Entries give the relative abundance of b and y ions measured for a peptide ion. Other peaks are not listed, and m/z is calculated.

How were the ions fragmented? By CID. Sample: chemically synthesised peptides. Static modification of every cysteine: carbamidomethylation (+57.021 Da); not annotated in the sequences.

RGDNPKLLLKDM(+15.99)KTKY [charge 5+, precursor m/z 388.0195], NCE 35
-----
(182.081 20) [y1],
(329.157 20) [b3],
(334.677 30) [b6++],
(343.681 569) [y5++],
(379.236 20) [b10+++],
(417.579 999) [b11+++],
(423.581 10) [y10+++],
(443.200 20) [b4],
(447.761 40) [b8++],
(465.242 20) [y7++],
(498.630 30) [y12+++],
(504.303 30) [b9++],
(509.289 10) [b13+++],
(521.784 10) [y8++]
-----

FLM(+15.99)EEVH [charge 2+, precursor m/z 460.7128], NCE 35
-----
(156.077 50) [y1],
(255.145 90) [y2],
(261.160 270) [b2],
(330.637 100) [y5++],
(384.188 40) [y3],
(387.179 150) [y6++],
(408.195 90) [b3],
(513.230 220) [y4],
(537.238 20) [b4],
(660.266 999) [y5],
(666.280 60) [b5],
(765.349 40) [b6],
(773.350 50) [y6]
-----

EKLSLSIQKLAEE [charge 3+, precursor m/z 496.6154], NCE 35
-----
(148.060 80) [y1],
(277.103 170) [y2],
(329.692 30) [b6++],
(348.140 60) [y3],
(359.193 220) [y6++],
(386.234 180) [b7++],
(415.735 260) [y7++],
(450.263 150) [b8++],
(458.261 50) [b4],
(459.251 130) [y8++],
(461.224 130) [y4],
(514.311 70) [b9++],
(515.793 20) [y9++],
(559.309 20) [y10++],
(571.345 120) [b5],
(589.319 270) [y5],
(606.372 320) [b11++],
(615.851 30) [y11++],
(658.377 120) [b6],
(670.893 999) [b12++],
(717.378 619) [y6],
(771.461 70) [b7],
(830.462 30) [y7],
(899.520 10) [b8]
-----

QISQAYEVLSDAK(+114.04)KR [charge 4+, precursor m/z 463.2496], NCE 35
-----
(308.698 80) [y4++],
(311.182 10) [y7+++],
(366.212 30) [y5++],
(387.219 60) [y9+++],
(409.728 170) [y6++],
(441.574 190) [y10+++],
(507.939 30) [y12+++],
(515.804 410) [y8++],
(528.278 250) [b5],
(536.950 60) [y13+++],
(545.352 20) [y3],
(574.644 10) [y14+++],
(580.325 999) [y9++],
(616.389 20) [y4],
(661.857 90) [y10++],
(691.341 40) [b6],
(697.375 20) [y11++],
(820.384 50) [b7]
-----

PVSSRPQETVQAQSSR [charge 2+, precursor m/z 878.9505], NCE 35
-----
(262.151 30) [y2],
(284.160 40) [b3],
(349.183 130) [y3],
(371.193 20) [b4],
(491.751 20) [b9++],
(527.294 360) [b5],
(548.279 130) [y5],
(567.281 30) [y10++],
(605.315 20) [b11++],
(615.807 60) [y11++],
(624.346 20) [b6],
(640.833 70) [b12++],
(676.337 170) [y6],
(693.858 130) [y12++],
(704.863 20) [b13++],
(737.374 160) [y13++],
(752.405 90) [b7],
(775.406 110) [y7],
(780.890 100) [y14++],
(791.895 100) [b15++],
(830.424 220) [y15++],
(982.495 40) [b9],
(1005.496 120) [y9],
(1081.564 100) [b10],
(1133.555 40) [y10],
(1209.622 190) [b11],
(1230.607 999) [y11],
(1280.659 120) [b12],
(1408.718 60) [b13],
(1495.750 40) [b14],
(1582.782 80) [b15]
-----

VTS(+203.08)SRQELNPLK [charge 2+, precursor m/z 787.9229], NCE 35
-----
(260.197 20) [y2],
(357.250 629) [y3],
(431.717 30) [b6++],
(471.293 180) [y4],
(499.293 110) [y8++],
(542.809 60) [y9++],
(578.267 20) [b4],
(584.377 480) [y5],
(609.802 20) [b9++],
(658.328 80) [b10++],
(687.865 619) [y10++],
(713.419 60) [y6],
(714.870 80) [b11++],
(734.368 110) [b5],
(738.389 140) [y11++],
(841.478 50) [y7],
(862.427 20) [b6],
(991.469 360) [b7],
(997.579 20) [y8],
(1084.611 10) [y9],
(1104.553 300) [b8],
(1218.596 999) [b9],
(1374.722 130) [y10],
(1428.733 280) [b11]
-----

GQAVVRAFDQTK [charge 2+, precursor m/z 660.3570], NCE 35
-----
(248.160 40) [y2],
(257.124 60) [b3],
(341.703 20) [b7++],
(356.193 20) [b4],
(376.219 190) [y3],
(455.261 20) [b5],
(472.751 20) [b9++],
(482.764 40) [y8++],
(491.246 70) [y4],
(532.298 70) [y9++],
(567.817 100) [y10++],
(587.304 50) [b11++],
(611.362 80) [b6],
(631.846 20) [y11++],
(638.314 130) [y5],
(682.399 30) [b7],
(709.352 50) [y6],
(829.468 130) [b8],
(865.453 90) [y7],
(944.495 999) [b9],
(964.521 130) [y8],
(1063.589 40) [y9],
(1072.553 170) [b10],
(1134.627 60) [y10],
(1173.601 190) [b11]
-----

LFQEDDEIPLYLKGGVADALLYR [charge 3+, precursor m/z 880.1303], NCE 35
-----
(261.160 10) [b2],
(338.182 10) [y2],
(389.218 30) [b3],
(451.266 20) [y3],
(518.261 30) [b4],
(564.350 10) [y4],
(581.833 70) [y11++],
(633.288 30) [b5],
(635.388 60) [y5],
(638.375 90) [y12++],
(719.906 30) [y13++],
(748.315 30) [b6],
(750.414 70) [y6],
(776.448 30) [y14++],
(802.914 10) [b13++],
(821.452 70) [y7],
(824.975 999) [y15++],
(831.425 20) [b14++],
(859.935 60) [b15++],
(909.470 20) [b16++],
(920.520 20) [y8],
(946.038 130) [y17++],
(977.541 40) [y9],
(990.441 120) [b8],
(1002.502 20) [b18++],
(1003.552 210) [y18++],
(1034.563 120) [y10],
(1038.020 10) [b19++],
(1061.065 390) [y19++],
(1087.494 20) [b9],
(1125.586 519) [y20++],
(1162.658 20) [y11],
(1189.616 280) [y21++],
(1200.578 40) [b10],
(1232.636 10) [b22++],
(1263.150 10) [y22++],
(1363.642 10) [b11],
(1476.726 20) [b12]
-----